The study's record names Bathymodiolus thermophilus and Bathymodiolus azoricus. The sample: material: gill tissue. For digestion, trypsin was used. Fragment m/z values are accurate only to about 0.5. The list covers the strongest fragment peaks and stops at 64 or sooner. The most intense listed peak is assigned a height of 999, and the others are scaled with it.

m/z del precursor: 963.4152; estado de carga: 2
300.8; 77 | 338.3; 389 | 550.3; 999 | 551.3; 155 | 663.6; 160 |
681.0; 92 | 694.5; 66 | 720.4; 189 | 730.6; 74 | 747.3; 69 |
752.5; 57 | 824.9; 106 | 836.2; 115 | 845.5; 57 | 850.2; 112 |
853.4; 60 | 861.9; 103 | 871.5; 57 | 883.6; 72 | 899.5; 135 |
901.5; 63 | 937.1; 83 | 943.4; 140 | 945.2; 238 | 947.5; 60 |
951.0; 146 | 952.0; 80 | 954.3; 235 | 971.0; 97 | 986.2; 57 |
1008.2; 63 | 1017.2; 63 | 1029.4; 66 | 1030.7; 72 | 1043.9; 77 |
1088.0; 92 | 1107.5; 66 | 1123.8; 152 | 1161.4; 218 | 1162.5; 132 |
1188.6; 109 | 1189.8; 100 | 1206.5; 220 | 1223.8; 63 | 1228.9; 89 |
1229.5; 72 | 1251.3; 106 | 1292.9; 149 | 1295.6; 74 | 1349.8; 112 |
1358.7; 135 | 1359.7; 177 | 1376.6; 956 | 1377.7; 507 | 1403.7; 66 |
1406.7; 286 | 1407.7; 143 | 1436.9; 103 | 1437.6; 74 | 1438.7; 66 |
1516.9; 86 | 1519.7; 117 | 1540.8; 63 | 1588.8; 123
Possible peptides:
1. YDQLGGMMM[Oxidation]YGIPDYR | 75%
2. YDQLGGMM[Oxidation]MYGIPDYR | 20%
Same sequence; the site is what is uncertain.
Neutral mass: 1924.816 Da
Annotated peaks under the best match: {"y2": 338.3, "y4": 550.3, "y4 13C": 551.3, "y5": 663.6, "y6": 720.4, "b7-H2O": 747.3, "y14 2+": 824.9, "y7": 883.6, "precursor-H2O 2+": 954.3, "y8": 1030.7, "y9": 1161.4, "y9 13C": 1162.5, "b10-H2O": 1188.6, "b10-H2O 13C": 1189.8, "b10": 1206.5, "y11": 1349.8, "b12-H2O": 1358.7, "b12-NH3": 1359.7, "b12": 1376.6, "b12 13C": 1377.7, "y12": 1406.7, "y12 13C": 1407.7, "y13": 1519.7, "b14": 1588.8}